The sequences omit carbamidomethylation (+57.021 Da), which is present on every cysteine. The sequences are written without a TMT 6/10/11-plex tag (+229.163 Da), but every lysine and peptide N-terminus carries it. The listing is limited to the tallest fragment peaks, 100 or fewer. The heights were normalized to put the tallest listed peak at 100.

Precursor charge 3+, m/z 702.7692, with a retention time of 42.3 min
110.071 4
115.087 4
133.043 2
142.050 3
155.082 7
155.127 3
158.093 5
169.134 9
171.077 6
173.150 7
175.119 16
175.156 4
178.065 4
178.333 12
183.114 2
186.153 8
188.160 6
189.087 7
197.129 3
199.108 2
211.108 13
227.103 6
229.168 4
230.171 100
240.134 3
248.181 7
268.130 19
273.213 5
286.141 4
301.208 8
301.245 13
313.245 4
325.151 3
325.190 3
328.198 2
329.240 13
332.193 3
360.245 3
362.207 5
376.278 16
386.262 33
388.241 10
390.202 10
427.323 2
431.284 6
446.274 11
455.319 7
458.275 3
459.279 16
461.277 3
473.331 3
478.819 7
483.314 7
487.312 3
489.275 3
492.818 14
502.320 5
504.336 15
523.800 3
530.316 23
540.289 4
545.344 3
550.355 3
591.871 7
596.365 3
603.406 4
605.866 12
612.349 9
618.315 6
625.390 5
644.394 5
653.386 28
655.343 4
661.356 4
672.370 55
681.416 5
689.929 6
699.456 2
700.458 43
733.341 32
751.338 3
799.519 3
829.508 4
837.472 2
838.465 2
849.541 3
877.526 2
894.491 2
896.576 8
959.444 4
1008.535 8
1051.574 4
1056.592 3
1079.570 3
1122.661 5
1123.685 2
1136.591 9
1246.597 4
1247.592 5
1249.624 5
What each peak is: 230.171 (intact tag); 240.134 (int(AAP)); 273.213 (a(1)); 301.208 (b(1)); 325.190 (int(PVQ)); 360.245 (a(2)); 376.278 (y(1)); 388.241 (b(2)); 431.284 (a(3)); 459.279 (b(3)); 487.312 (y(2)-NH3); 492.818 (b(6)²⁺); 502.320 (a(4)); 504.336 (y(2)); 530.316 (b(4)); 603.406 (y(3)); 605.866 (b(8)²⁺); 681.416 (int(PKPE)); 700.458 (y(4)); 896.576 (y(6))
Likeliest peptide: ASAAPKPEPVPVQK
Match confidence: confident
Calculated monoisotopic mass: 2105.2817 Da | Error: +1.9 ppm | Bond coverage: 10 of 13 | Protein match: PDZ and LIM domain protein 5 (PDLIM5, Q96HC4) | Taxon: Homo sapiens | Precursor neutral mass: 2105.286 Da
Likely co-fragmented peptide: CVEDPETGLR [z=2] - 175.119 (y(1)); 446.274 (y(4)); 489.275 (b(2)); 618.315 (b(3)); 672.370 (y(6)); 733.341 (b(4)); 959.444 (b(6))

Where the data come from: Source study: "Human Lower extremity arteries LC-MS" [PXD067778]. The sample was sourced from Homo sapiens. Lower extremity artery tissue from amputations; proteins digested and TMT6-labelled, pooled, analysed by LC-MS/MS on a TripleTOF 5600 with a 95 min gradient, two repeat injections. The sample: material: lower extremity artery. enzyme=trypsin. Instrument: TripleTOF 5600 (fragmentation by HCD).